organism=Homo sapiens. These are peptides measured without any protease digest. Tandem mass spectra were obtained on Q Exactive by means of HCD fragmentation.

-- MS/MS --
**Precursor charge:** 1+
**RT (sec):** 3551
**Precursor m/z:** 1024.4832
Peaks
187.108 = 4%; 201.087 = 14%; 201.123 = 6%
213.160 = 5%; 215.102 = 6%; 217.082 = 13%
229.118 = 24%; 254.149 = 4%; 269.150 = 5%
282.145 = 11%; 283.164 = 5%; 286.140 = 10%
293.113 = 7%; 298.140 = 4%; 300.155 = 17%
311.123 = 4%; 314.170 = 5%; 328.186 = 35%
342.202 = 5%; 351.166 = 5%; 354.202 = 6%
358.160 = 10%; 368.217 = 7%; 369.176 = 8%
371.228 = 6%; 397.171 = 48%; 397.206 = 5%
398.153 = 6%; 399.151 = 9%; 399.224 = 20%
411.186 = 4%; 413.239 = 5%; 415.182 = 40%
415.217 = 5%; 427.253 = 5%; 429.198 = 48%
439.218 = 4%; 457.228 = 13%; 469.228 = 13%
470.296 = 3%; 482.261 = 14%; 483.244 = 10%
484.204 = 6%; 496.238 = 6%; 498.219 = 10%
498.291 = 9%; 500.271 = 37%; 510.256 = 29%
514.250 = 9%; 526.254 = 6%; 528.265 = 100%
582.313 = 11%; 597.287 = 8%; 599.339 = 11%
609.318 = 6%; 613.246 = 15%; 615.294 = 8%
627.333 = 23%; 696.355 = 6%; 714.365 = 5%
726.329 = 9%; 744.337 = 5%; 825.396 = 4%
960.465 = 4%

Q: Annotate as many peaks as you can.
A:
- y2 +EY, 311.123
- y3 +S, 398.153
- b2 +EA, 201.087
- b3 +V, 300.155
- b4 +D, 415.182
- b5 +L, 528.265
- b6 +V, 627.333
- b7 +S, 714.365
- y2-H2O, 293.113
- b4-H2O, 397.171
- b5-H2O, 510.256
- b6-H2O, 609.318
- b7-H2O, 696.355
- b8-H2O, 825.396
- a5, 500.271
- a6, 599.339
- int AVD, 286.140
- int VDL, 328.186
- int AVDL, 399.224
- int DLVS, 415.217
- int VDLV, 427.253

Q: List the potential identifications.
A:
  EAVDLVSEY (confident)

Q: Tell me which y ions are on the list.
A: y2 and y3.